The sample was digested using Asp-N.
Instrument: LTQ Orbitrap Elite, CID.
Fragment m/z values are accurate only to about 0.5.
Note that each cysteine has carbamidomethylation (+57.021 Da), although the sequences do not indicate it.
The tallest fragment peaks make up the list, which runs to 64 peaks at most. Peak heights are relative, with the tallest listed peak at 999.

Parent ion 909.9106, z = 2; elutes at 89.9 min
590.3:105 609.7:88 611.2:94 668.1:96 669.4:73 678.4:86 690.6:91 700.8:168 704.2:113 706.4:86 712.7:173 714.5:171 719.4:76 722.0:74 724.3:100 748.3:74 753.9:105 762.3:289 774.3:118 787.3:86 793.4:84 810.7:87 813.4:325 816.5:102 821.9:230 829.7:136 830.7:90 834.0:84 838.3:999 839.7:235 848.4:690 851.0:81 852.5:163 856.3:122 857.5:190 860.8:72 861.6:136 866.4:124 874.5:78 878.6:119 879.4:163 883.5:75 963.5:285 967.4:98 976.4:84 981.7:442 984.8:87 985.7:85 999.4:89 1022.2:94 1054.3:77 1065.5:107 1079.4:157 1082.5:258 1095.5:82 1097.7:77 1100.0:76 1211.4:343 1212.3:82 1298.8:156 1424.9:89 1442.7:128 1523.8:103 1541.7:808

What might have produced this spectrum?
#1 [Acetyl]-SEQHSLNPFESGSVTAS, 99%

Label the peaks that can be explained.
y10 (981.7), y11 +N (1095.5), b5 (611.2), b6 +L (724.3), b7 +N (838.3), b9 +PF (1082.5), b10 +E (1211.4), b11 +S (1298.8), b13 +GS (1442.7), b13^2+ (722.0), b14 +V (1541.7), y7-18 (590.3), y8-18 (719.4), y9-18 (866.4), y10-18 (963.5), b6-18 (706.4), b9-17 (1065.5), b12-18^2+ (669.4), b14-18 (1523.8), b10 isotope (1212.3)

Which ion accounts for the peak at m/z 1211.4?
What appears at m/z 1211.4 is b10, namely the first 10 residues (SEQHSLNPFE), charge 1+.

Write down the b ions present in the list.
b5, b6, b7, b9, b10, b11, b13 and b14.

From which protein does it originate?
Reticulon-like protein 1 (rtn1, P53694), residues 2 to 18.

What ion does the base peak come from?
At m/z 838.3: b7, corresponding to the first 7 residues (SEQHSLN), charge 1+.